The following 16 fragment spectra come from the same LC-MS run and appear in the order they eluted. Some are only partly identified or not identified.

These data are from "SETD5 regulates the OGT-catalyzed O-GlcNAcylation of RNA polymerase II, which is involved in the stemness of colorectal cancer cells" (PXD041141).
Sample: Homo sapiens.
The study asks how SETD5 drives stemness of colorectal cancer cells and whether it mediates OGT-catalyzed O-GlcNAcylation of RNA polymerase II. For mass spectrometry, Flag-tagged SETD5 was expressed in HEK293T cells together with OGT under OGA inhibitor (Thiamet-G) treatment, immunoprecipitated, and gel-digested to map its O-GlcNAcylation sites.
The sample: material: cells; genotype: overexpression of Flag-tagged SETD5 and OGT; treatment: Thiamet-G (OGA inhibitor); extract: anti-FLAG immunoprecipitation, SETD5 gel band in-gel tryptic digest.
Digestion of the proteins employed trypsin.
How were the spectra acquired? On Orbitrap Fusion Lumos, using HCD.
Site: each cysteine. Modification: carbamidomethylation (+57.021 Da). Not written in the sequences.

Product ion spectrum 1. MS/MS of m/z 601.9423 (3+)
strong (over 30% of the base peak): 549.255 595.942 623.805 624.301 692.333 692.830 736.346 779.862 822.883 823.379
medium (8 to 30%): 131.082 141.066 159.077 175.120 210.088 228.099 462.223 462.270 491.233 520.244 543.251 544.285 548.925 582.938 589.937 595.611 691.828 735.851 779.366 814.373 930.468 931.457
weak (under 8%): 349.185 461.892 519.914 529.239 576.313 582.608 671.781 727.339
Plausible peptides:
1. GTSSSHCRPQEN[Deamidated]ISSR [0.50]
2. GTSSSHCRPQ[Deamidated]ENISSR [0.45]
Observed mass: 1802.805 Da
Matched peaks (first sequence): a2 at 131.082, b2-H2O at 141.066, b2 at 159.077, y1 at 175.120, b3-H2O at 228.099, y3 at 349.185, y4 at 462.270, y13+++ at 520.244, y9++ at 544.285, y14+++ at 549.255, y15+++ at 582.938, p-H2O+++ at 595.942, y10++ at 624.301, b12++ at 671.781, y11++ at 692.830, y12-H2O++ at 727.339, y12++ at 736.346, y13++ at 779.862, y14-H2O++ at 814.373, y14++ at 823.379, y8 at 931.457

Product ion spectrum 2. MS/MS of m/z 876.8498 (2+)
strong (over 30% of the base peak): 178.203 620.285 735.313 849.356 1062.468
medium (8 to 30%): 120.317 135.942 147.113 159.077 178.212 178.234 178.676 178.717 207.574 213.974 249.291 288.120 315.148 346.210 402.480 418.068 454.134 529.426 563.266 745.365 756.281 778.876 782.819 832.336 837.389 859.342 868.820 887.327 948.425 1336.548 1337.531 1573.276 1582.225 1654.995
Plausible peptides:
1. TGEENCNVNN[Deamidated]GGCAQK [0.98]
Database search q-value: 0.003
Observed mass: 1751.685 Da
Matched peaks: y1 at 147.113, b2 at 159.077, b3 at 288.120, y3 at 346.210, y5 at 563.266, y6 at 620.285, y7 at 735.313, y8-NH3 at 832.336, y8 at 849.356, b8-NH3 at 887.327, y9 at 948.425, y10 at 1062.468, y12 at 1336.548

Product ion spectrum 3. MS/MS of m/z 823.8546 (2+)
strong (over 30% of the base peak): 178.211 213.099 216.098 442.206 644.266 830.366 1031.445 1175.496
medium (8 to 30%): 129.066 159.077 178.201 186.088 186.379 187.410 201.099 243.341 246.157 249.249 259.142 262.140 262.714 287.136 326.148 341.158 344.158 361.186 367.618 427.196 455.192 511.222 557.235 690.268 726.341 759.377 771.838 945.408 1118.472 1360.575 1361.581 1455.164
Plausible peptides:
1. SAGAGQGSSNSVSDTGAHG [0.99]
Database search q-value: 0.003
Observed mass: 1645.695 Da
Matched peaks: int(AG) at 129.066, b2 at 159.077, int(GQ) at 186.088, y2 at 213.099, b3 at 216.098, a4 at 259.142, b4 at 287.136, b5-H2O at 326.148, y4 at 341.158, b5 at 344.158, y5 at 442.206, b6-NH3 at 455.192, y6 at 557.235, y7 at 644.266, y9 at 830.366, y11 at 1031.445, y12 at 1118.472, y13 at 1175.496, y15 at 1360.575, y15 iso1 at 1361.581

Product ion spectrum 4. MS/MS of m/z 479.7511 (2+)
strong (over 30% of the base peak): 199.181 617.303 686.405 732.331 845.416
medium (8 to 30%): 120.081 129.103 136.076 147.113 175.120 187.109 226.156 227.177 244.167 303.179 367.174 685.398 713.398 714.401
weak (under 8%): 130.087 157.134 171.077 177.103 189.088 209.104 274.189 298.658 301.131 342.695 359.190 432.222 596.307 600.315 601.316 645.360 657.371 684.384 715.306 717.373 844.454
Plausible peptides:
1. ILN[Deamidated]GQEQR [0.99]
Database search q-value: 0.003
Observed mass: 957.488 Da
Matched peaks: y1 at 175.120, a2 at 199.181, b2 at 227.177, y2 at 303.179, y3 at 432.222, y5 at 617.303, y6-NH3 at 715.306, y6 at 732.331, y7 at 845.416

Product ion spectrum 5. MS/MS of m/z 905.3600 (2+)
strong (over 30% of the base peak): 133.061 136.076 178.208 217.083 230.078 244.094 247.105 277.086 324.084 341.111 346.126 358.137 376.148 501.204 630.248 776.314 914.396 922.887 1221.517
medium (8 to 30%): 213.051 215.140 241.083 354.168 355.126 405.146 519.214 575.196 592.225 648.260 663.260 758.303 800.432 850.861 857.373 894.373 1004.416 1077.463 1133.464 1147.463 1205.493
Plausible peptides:
1. ELEM[Oxidation]EQQNEASEENN [0.99]
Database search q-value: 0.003
Observed mass: 1808.705 Da
Matched peaks: y1 at 133.061, a2 at 215.140, int(SE) at 217.083, y2-NH3 at 230.078, int(NE) at 244.094, y2 at 247.105, int(EM[Oxidation]) at 277.086, int(SEE) at 346.126, b3-H2O at 354.168, y3-H2O at 358.137, y3 at 376.148, int(M[Oxidation]EQ) at 405.146, b4-H2O at 501.204, b4 at 519.214, y5-NH3 at 575.196, y5 at 592.225, b5-H2O at 630.248, b5 at 648.260, y6 at 663.260, b6-H2O at 758.303, b6 at 776.314, b9 at 1147.463

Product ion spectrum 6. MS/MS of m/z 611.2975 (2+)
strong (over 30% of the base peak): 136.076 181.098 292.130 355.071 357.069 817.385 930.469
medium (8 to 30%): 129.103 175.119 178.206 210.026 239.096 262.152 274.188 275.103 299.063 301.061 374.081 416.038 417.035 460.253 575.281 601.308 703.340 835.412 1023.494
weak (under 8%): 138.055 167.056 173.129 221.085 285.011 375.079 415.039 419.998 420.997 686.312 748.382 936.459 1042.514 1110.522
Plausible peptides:
1. YQINQN[Deamidated]GEVR [0.99]
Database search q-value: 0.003
Observed mass: 1220.580 Da
Matched peaks: imm Y at 136.076, y1 at 175.119, y2 at 274.188, b2-NH3 at 275.103, b2 at 292.130, y4 at 460.253, y5 at 575.281, y6-NH3 at 686.312, y6 at 703.340, y7 at 817.385, y8 at 930.469

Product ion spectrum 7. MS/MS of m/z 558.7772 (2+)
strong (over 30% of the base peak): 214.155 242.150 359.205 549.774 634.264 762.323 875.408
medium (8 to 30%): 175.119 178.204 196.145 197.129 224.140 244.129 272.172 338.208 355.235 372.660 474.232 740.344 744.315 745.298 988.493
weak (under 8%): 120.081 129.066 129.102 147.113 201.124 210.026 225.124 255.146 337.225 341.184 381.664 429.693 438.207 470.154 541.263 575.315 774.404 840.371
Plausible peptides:
1. QLLQCDSPR [0.99]
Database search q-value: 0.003
Observed mass: 1115.540 Da
Matched peaks: y1 at 175.119, a2 at 214.155, b2-H2O at 224.140, b2-NH3 at 225.124, b2 at 242.150, y2-NH3 at 255.146, y2 at 272.172, b3-H2O at 337.225, b3-NH3 at 338.208, b3 at 355.235, y3 at 359.205, y6-H2O++ at 372.660, y6++ at 381.664, y7-NH3++ at 429.693, y7++ at 438.207, y4 at 474.232, p-H2O++ at 549.774, y5 at 634.264, b6-H2O at 740.344, y6-H2O at 744.315, y6-NH3 at 745.298, y6 at 762.323, y7 at 875.408, y8 at 988.493

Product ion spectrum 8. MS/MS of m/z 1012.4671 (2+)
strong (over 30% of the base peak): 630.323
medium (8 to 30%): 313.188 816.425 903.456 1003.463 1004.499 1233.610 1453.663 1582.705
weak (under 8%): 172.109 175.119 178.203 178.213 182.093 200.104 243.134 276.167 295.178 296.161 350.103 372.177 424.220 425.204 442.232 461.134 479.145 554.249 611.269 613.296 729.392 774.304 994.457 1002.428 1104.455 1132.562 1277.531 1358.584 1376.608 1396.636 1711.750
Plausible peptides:
1. QALEEGM[Dioxidation]TQTSSVPQETR [0.90]
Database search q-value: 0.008
Observed mass: 2022.920 Da
Matched peaks: a2 at 172.109, y1 at 175.119, b2-H2O at 182.093, b2 at 200.104, int(LE) at 243.134, y2 at 276.167, b3-H2O at 295.178, b3-NH3 at 296.161, b3 at 313.188, int(EGM[Dioxidation]) at 350.103, int(LEE) at 372.177, b4-H2O at 424.220, b4-NH3 at 425.204, b4 at 442.232, int(EEGM[Dioxidation]) at 479.145, b5-NH3 at 554.249, b6-NH3 at 611.269, y5-NH3 at 613.296, y5 at 630.323, y6 at 729.392, b7-NH3 at 774.304, y7 at 816.425, y8 at 903.456, b9-H2O at 1002.428, p-H2O++ at 1003.463, y9 at 1004.499, b10-NH3 at 1104.455, y10 at 1132.562, y11 at 1233.610, b12-H2O at 1277.531, b13-H2O at 1376.608, y12 at 1396.636, y13 at 1453.663, y14 at 1582.705, y15 at 1711.750

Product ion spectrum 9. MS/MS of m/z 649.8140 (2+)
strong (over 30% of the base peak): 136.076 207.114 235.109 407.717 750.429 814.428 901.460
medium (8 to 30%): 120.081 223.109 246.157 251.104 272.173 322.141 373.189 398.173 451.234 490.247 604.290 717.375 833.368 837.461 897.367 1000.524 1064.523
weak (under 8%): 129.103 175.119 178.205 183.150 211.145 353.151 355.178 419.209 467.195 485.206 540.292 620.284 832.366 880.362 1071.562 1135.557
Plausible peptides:
1. YAYSPLNAM[Oxidation]PR [0.99]
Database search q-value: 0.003
Observed mass: 1297.613 Da
Matched peaks: imm Y at 136.076, y1 at 175.119, int(PL-CO) at 183.150, a2 at 207.114, int(PL) at 211.145, int(YS-CO) at 223.109, b2 at 235.109, int(YS) at 251.104, y2 at 272.173, int(AYS) at 322.141, b3 at 398.173, y7++ at 407.717, y3 at 419.209, y8++ at 451.234, b4-H2O at 467.195, b4 at 485.206, y4 at 490.247, y5-CH4SO at 540.292, y5 at 604.290, y6 at 717.375, y7-CH4SO at 750.429, y7 at 814.428, y8-CH4SO at 837.461, y8 at 901.460, y9-CH4SO at 1000.524, y9 at 1064.523, y10-CH4SO at 1071.562, y10 at 1135.557

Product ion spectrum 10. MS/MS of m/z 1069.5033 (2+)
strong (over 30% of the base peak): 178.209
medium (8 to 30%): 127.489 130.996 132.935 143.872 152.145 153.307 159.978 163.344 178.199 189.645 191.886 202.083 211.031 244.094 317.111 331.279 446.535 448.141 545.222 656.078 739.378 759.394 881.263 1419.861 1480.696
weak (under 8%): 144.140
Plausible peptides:
1. NSDVEITTTTSETPVGEETK [0.90]
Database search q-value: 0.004
Observed mass: 2136.992 Da
Matched peaks: b2 at 202.083, b3 at 317.111, b5 at 545.222, y7 at 759.394, y14 at 1480.696

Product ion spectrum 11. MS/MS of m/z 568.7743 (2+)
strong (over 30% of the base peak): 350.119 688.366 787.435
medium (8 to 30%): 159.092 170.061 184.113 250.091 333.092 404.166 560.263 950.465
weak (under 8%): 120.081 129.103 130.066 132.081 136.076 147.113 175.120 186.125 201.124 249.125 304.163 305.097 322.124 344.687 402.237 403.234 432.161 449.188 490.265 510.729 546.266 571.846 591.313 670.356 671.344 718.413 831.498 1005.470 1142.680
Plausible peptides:
1. WM[Dioxidation]VPTSVER [0.90]
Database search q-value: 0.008
Observed mass: 1135.534 Da
Matched peaks: imm W at 159.092, y1 at 175.120, y2 at 304.163, a2 at 322.124, y6++ at 344.687, b2 at 350.119, y3 at 403.234, b3 at 449.188, y4 at 490.265, p-NH3++ at 560.263, y5 at 591.313, y6-H2O at 670.356, y6-NH3 at 671.344, y6 at 688.366, y7 at 787.435, y8 at 950.465

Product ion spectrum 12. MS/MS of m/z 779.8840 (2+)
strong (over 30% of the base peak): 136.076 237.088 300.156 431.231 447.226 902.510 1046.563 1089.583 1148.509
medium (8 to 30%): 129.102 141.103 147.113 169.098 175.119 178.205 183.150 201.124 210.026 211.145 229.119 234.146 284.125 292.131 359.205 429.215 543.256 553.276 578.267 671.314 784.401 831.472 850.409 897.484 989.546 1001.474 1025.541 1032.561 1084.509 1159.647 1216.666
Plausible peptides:
1. PADGEGPETLSSALSK [0.90]
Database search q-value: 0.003
Observed mass: 1557.753 Da
Matched peaks: y1-H2O at 129.102, a2 at 141.103, y1 at 147.113, b2 at 169.098, y2 at 234.146, b3 at 284.125, y10 at 1032.561, y11 at 1089.583

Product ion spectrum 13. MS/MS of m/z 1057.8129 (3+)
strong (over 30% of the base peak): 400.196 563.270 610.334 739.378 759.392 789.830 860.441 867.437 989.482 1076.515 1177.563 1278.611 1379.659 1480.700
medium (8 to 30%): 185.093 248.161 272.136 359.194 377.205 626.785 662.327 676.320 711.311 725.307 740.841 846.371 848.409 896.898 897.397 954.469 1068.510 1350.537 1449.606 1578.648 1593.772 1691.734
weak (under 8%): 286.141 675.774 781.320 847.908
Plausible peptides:
1. RDQPLEQSNS[Phospho]DVEITTTTSETPVGEETK [0.98]
Observed mass: 3170.417 Da
Matched peaks: y2 at 248.161, b2 at 272.136, int(VGE) at 286.141, y3-H2O at 359.194, y3 at 377.205, b3 at 400.196, y5 at 563.270, b5 at 610.334, b11-H3PO4++ at 626.785, b11++ at 675.774, b12-H3PO4++ at 676.320, b12++ at 725.307, b6 at 739.378, y7 at 759.392, b13-NH3++ at 781.320, b13++ at 789.830, b14++ at 846.371, b15-H3PO4++ at 847.908, b15-H3PO4++ iso1 at 848.409, y8 at 860.441, b7 at 867.437, b15++ at 896.898, b15++ iso1 at 897.397, b8 at 954.469, y9 at 989.482, b9 at 1068.510, y10 at 1076.515, y11 at 1177.563, y12 at 1278.611, b11 at 1350.537, y13 at 1379.659, b12 at 1449.606, y14 at 1480.700, b13 at 1578.648, b14 at 1691.734

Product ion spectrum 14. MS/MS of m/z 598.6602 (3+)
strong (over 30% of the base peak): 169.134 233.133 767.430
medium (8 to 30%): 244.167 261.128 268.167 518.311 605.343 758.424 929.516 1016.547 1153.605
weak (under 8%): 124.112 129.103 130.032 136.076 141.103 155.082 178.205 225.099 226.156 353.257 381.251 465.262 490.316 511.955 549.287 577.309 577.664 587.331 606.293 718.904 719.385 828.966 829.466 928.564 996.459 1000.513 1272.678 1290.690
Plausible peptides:
1. M[Oxidation]LPGLIHSPLICTTPK [0.99]
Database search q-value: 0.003
Observed mass: 1792.959 Da
Matched peaks: y1-H2O at 129.103, int(PG) at 155.082, int(HS) at 225.099, y2-H2O at 226.156, a2 at 233.133, y2 at 244.167, b2 at 261.128, int(LPG) at 268.167, int(LPGL) at 381.251, y8++ at 465.262, y14+++ at 511.955, int(PGLIH) at 518.311, y10++ at 577.309, int(PGLIHS) at 605.343, y5 at 606.293, y13++ at 718.904, y6 at 719.385, y14-H2O++ at 758.424, y14++ at 767.430, y8 at 929.516, y9 at 1016.547, y10 at 1153.605

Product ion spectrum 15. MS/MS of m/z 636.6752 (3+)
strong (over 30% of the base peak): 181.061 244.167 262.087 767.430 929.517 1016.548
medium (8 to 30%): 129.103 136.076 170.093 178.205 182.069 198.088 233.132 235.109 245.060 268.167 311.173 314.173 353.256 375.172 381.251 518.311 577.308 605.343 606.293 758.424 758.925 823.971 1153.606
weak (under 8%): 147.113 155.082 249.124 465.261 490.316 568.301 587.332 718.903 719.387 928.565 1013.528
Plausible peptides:
1. NM[Oxidation]LPGLIHSPLICTTPK [0.99]
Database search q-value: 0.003
Observed mass: 1907.004 Da
Matched peaks: y1-H2O at 129.103, y1 at 147.113, int(PG) at 155.082, b2-CH4SO at 198.088, y2 at 244.167, b2-NH3 at 245.060, b2 at 262.087, int(LPG) at 268.167, b3-CH4SO at 311.173, b3 at 375.172, int(LPGL) at 381.251, y8++ at 465.261, int(PGLIH) at 518.311, y10-H2O++ at 568.301, y10++ at 577.308, int(PGLIHS) at 605.343, y5 at 606.293, y13++ at 718.903, y14-H2O++ at 758.424, y14-H2O++ iso1 at 758.925, y14++ at 767.430, y15++ at 823.971, y8 at 929.517, y9 at 1016.548, y10 at 1153.606

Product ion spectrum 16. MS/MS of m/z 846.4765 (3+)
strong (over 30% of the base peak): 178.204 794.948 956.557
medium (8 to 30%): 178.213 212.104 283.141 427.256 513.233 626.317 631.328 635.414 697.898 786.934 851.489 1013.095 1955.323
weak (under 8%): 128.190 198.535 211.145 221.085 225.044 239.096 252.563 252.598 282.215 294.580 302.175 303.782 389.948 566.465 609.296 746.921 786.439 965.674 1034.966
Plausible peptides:
1. PNATELPLLPPPPSLPTIGAETRR [0.90]
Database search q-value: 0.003
Observed mass: 2536.408 Da
Matched peaks: int(LP) at 211.145, b2 at 212.104, b3 at 283.141, b5 at 513.233, b6-NH3 at 609.296, b6 at 626.317, y13++ at 697.898, y15-NH3++ at 786.439, y15-NH3++ iso1 at 786.934, y15++ at 794.948, y16++ at 851.489, y18++ at 956.557, y19++ at 1013.095